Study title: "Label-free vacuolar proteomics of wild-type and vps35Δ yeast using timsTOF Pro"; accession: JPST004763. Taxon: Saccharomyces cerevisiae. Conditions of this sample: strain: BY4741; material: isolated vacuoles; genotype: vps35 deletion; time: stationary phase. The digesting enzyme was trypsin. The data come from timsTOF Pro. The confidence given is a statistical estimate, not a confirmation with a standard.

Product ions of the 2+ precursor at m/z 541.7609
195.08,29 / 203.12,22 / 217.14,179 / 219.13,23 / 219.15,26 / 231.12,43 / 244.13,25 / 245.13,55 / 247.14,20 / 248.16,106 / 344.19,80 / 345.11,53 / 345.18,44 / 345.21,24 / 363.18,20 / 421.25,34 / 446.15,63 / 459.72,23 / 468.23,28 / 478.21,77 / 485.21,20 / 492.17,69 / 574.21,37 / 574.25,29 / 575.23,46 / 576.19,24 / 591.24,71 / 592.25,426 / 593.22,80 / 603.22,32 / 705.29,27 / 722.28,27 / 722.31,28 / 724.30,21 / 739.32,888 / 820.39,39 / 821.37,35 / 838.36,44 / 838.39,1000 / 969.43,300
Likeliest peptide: LMVFNDDTK - firm
Modifications: none
Elemental formula: C47H75N11O16S
Calculated mass: 1081.5114 Da
Protein: Nucleoporin NUP57 (NUP57, P48837)
Protein positions: 481-489
Protein's organism: Saccharomyces cerevisiae
Assignments: 838.39 is y7, 739.32 is y6, 592.25 is y5, 969.43 is y8, 217.14 is a2, 248.16 is y2, 478.21 is y4, 446.15 is internal NDDT, 245.13 is b2, 575.23 is y5-NH3, 345.18 is y3-H2O, 821.37 is y7-NH3, 363.18 is y3, 485.21 is y8++